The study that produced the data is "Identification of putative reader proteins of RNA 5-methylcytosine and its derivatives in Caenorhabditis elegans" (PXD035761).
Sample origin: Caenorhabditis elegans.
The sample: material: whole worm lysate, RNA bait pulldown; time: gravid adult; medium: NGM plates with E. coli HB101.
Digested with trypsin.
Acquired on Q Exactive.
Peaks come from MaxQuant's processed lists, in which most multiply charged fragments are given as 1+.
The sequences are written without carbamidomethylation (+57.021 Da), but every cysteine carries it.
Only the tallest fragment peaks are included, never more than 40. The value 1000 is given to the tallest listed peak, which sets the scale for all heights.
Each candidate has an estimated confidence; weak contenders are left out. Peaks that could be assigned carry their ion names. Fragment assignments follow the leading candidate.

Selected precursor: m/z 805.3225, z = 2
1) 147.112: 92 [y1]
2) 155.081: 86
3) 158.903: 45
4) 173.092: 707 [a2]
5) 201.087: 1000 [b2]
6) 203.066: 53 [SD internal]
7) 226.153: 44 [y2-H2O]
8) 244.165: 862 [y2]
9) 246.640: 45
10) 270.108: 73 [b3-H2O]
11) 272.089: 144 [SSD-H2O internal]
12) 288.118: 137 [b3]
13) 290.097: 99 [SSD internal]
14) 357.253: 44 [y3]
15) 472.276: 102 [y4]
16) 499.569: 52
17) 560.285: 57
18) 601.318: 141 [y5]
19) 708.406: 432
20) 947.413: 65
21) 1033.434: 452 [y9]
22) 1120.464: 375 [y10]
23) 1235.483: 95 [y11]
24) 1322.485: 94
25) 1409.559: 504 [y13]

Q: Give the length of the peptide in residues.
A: Peptide length = 15 residues.

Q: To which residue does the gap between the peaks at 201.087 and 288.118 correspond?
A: Gap: 87.031 | Match: serine (S) | Residue mass: 87.032

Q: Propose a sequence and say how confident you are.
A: AESSDSSDDDEDLPK
Confidence: secure, 99%

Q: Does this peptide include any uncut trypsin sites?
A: No missed cleavages.

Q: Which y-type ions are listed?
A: y1, y2, y3, y4, y5, y9, y10, y11 and y13.

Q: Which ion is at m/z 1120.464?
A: It is y10 at m/z 1120.464: the last 10 residues (SSDDDEDLPK), charge 1+.